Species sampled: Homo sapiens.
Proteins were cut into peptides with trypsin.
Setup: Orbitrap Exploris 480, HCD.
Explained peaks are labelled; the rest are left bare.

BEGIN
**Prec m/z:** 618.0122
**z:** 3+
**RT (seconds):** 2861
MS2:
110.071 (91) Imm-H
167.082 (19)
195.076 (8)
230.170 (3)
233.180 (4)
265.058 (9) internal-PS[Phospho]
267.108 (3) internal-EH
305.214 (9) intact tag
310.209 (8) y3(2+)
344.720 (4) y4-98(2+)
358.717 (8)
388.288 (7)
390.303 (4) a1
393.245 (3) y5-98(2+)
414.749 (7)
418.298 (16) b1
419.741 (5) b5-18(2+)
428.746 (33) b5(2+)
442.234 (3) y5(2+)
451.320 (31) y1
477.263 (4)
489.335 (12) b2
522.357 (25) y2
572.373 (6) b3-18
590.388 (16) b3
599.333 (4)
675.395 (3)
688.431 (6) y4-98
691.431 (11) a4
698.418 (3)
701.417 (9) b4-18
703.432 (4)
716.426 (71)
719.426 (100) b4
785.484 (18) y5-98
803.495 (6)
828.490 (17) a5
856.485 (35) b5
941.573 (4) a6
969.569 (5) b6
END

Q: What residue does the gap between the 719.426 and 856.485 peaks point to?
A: Observed 137.059, residue mass 137.059, matched to histidine (H).

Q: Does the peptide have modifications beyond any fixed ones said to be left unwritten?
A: Yes. The peptide carries the following: a TMTpro tag on the N-terminus, phosphorylation on S8 and a TMTpro tag on K11.

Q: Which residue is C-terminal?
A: It is lysine (K).

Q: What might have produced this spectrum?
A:
1. [TMTpro]-IATEHIPS[Phospho]PAK[TMTpro] (secure, 99%)

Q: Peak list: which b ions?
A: b1, b2, b3, b4, b5 and b6.

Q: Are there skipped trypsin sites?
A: It has none.

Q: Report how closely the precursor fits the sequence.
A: Error in ppm: -0.3 (calculated m/z 618.0124).